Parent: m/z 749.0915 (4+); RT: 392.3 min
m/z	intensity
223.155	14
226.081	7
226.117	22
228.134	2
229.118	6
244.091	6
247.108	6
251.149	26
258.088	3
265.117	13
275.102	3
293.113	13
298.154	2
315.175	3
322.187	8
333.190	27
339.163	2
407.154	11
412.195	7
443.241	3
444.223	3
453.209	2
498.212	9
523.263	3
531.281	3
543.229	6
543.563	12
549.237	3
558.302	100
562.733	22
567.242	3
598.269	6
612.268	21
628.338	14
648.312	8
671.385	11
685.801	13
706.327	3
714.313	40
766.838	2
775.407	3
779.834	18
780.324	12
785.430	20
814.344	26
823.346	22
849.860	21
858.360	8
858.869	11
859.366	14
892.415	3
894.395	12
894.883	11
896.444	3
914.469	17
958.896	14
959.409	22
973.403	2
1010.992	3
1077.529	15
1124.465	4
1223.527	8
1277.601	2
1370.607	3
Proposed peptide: HLSDEEFHEVFGMSAAEYENLPQWK
Estimated probability: 99%
Precursor error: +1.0 ppm | Share of listed intensity explained: 81% | Protein match: HP domain-containing protein (TRIADDRAFT_54421, B3RRZ6) | Order not shown by the fragments: H1-L2, S3-D4, E5-F7, P22-Q23, W24-K25
Labelled peaks: 223.155 -> a2, 226.081 -> internal EN-H2O, 226.117 -> internal PQ, 228.134 -> internal NL, 229.118 -> internal EV, 244.091 -> internal EN, 251.149 -> b2, 265.117 -> internal EY-CO, 275.102 -> internal EY-H2O, 293.113 -> internal EY, 333.190 -> y2, 407.154 -> internal YEN, 412.195 -> internal PQW, 443.241 -> y3-H2O, 444.223 -> y3-NH3, 453.209 -> b4, 498.212 -> b8++, 549.237 -> b14+++, 558.302 -> y4, 562.733 -> b9++, 612.268 -> b10++, 671.385 -> y5, 685.801 -> b11++, 714.313 -> b12++, 779.834 -> b13++, 785.430 -> y6, 814.344 -> b14-H2O++, 823.346 -> b14++, 849.860 -> b15-H2O++, 858.360 -> b7, 858.869 -> b15++, 859.366 -> b15++ iso1, 894.395 -> b16++, 914.469 -> y7, 958.896 -> b17++, 1077.529 -> y8, 1124.465 -> b9, 1223.527 -> b10, 1277.601 -> y10, 1370.607 -> b11

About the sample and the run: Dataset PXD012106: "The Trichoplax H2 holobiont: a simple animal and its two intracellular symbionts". Sample from Trichoplax sp. H2. Metaproteomics of whole Trichoplax H2 animals hosting two intracellular bacterial symbionts. Pooled samples of 10 or 30 individuals were analysed to characterise symbiont physiology. No experimental contrast between conditions is designed. Proteins were proteolysed with trypsin. The measurements used Q Exactive as the mass spectrometer and HCD for fragmentation.